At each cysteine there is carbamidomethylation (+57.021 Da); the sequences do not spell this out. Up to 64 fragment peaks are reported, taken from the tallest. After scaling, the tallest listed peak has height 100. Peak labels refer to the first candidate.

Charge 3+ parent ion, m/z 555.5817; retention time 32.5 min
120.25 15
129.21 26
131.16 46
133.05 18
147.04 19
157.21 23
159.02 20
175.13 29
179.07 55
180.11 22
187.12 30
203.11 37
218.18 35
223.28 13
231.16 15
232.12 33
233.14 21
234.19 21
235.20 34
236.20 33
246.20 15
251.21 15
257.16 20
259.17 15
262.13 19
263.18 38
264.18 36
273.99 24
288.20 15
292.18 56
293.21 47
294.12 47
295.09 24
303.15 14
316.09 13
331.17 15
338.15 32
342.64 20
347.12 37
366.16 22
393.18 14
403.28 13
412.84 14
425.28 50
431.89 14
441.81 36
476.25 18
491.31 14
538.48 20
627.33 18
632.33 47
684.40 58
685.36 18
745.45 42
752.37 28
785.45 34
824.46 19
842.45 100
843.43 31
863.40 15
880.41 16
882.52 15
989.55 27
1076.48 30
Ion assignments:
175.13  y1 +R
288.20  y2 +I
425.28  y3 +H
627.33  y5 +SD
684.40  y6 +G
785.45  y7 +T
393.18  y7++
842.45  y8 +G
989.55  y9 +F
1076.48  y10 +S
331.17  b3 +LCG
880.41  b8
491.31  b9++ +T
824.46  y8-H2O
431.89  b8-H2O++
246.20  a2
303.15  a3
685.36  y6 13C
843.43  y8 13C
Leading candidate: LCGEESFGTGSDHIR
Estimated confidence: probable, 90%
Not ruled out: LCGEESFGTGSDHLR (unlikely, 10%)
Leucine and isoleucine cannot be told apart here.
Mods: only the fixed ones; Molecular formula: C68H105N21O26S; Calculated monoisotopic mass: 1663.7260 Da; Mass error: -1.7 ppm; Matched intensity: 30%; Cleavages seen: 10 of 14; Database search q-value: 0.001; Residues whose order the peaks leave open: L1-G3, S11-D12

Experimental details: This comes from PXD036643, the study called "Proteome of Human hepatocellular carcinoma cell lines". Organism(s): Homo sapiens. The sample: run type: fraction series; strain: HCCLM3; material: cultured cells; health: hepatocellular carcinoma; medium: DMEM with 10% fetal bovine serum; extract: whole-cell lysate tryptic peptides, high-pH reversed-phase fractionated; fraction: 2. enzyme=trypsin. Note that the data were acquired on Q Exactive HF with HCD fragmentation. Fragment masses are of low resolution, good to about 0.5 m/z.